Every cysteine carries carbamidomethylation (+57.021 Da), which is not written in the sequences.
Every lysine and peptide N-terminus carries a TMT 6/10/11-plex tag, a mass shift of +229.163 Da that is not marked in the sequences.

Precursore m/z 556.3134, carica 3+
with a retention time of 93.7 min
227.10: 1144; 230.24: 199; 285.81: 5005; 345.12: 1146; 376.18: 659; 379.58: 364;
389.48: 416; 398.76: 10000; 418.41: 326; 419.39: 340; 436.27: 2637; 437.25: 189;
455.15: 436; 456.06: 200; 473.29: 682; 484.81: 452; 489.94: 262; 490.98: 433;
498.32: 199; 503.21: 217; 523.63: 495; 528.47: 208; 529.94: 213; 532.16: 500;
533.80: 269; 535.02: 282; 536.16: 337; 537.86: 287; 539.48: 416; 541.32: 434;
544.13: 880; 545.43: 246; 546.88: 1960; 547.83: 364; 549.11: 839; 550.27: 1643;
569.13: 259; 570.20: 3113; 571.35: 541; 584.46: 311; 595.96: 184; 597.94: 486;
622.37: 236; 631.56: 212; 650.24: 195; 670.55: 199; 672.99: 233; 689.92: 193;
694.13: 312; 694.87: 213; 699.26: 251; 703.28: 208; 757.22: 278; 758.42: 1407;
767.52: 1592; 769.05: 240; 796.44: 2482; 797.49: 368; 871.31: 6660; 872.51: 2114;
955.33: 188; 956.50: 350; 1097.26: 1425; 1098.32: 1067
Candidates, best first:
1. DQGPMLPEPPK	0.99
Monoisotopic mass: 1665.9166 Da
Cleavages seen: 6 of 10
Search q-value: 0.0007
From protein: Microtubule-associated protein 6 (Map6, Q7TSJ2)
Organism: Mus musculus
Precursor neutral mass: 1665.918 Da
Explained peaks:
285.81 y3^2
345.12 b1
376.18 y1
379.58 b5^2
398.76 y5^2
436.27 b6^2
484.81 b7^2
549.11 b8^2
550.27 precursor-H2O^3
570.20 y3
571.35 y3 iso1
699.26 y4
758.42 b5
796.44 y5
797.49 y5 iso1
871.31 b6
1097.26 b8
1098.32 b8 iso1

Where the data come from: The study covers Homo sapiens and Mus musculus. Sample details: material: hippocampus; tmt channels: Ubqln2 knockout and wild type littermates mixed; method: TMT10-plex SPS-MS3, Orbitrap Fusion; fraction: 12. enzyme=trypsin. Fragmentation technique: CID. Low-resolution MS/MS; allow 0.5 m/z on fragment masses.